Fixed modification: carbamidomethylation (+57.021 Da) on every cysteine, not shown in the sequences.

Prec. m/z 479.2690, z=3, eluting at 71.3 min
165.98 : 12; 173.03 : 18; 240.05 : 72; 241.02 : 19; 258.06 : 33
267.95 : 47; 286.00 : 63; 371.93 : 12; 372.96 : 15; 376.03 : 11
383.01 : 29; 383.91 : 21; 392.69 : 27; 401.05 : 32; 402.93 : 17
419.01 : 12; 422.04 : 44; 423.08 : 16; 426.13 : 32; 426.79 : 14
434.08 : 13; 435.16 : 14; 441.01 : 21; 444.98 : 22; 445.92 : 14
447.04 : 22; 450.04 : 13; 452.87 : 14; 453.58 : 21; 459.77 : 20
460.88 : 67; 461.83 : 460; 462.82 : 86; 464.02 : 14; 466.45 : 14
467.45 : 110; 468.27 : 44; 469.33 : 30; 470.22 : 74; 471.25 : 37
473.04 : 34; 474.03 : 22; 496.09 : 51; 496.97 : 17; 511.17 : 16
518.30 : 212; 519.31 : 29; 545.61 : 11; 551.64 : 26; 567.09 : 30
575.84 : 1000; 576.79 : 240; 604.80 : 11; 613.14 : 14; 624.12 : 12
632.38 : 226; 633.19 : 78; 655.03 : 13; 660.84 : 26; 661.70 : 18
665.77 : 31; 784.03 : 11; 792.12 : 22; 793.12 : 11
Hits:
* DGLDIANLLQHVK [99%]
PTMs: none; Theoretical neutral mass: 1434.7831 Da; Precursor error: +1.5 ppm; Intensity explained: 58%; Cleavages seen: 6 of 12; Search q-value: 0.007; Stretches of unproven order: N7-K13
What each peak is:
| m/z | ion |
|---|---|
| 258.06 | a3 |
| 267.95 | b3-H2O |
| 286.00 | b3 |
| 401.05 | b4 |
| 426.13 | y7²⁺ |
| 461.83 | y8²⁺ |
| 496.09 | b5-H2O |
| 496.97 | b5-H2O iso1 |
| 518.30 | y9²⁺ or b10-H2O²⁺ |
| 575.84 | y10²⁺ |
| 632.38 | y11²⁺ |
| 660.84 | y12²⁺ |

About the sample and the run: Protein digestion was performed with trypsin. Fragmentation type: CID. MS2 resolution: low (0.5 m/z tolerance).